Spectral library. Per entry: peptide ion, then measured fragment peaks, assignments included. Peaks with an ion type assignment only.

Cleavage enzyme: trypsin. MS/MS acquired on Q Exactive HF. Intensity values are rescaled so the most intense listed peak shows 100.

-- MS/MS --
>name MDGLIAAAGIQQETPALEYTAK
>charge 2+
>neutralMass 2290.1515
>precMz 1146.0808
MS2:
129.10|20.9 <y(1)-H2O>
147.11|15.6 <y(1)>
185.13|11.9 <int IA>
218.15|14.0 <y(2)>
242.15|12.0 <int IQ>
247.08|24.4 <b(2)>
271.14|14.5 <int AAAG>
282.18|17.4 <int PAL>
284.20|12.7 <int GLI>
286.14|49.3 <int DGL>
304.10|86.5 <b(3)>
313.19|16.0 <int AAGI>
319.20|19.2 <y(3)>
389.19|70.0 <a(4)>
399.22|17.7 <int DGLI>
411.23|22.0 <int PALE>
417.18|42.6 <b(4)>
482.26|37.2 <y(4)>
611.31|29.2 <y(5)>
724.38|17.9 <y(6)>
892.48|100.0 <y(8)>
993.52|28.8 <y(9)>
1361.65|15.1 <y(12)-NH3>
1378.68|13.3 <y(12)>
1548.78|15.2 <y(14)>
1619.80|14.3 <y(15)>
P(correct): 99%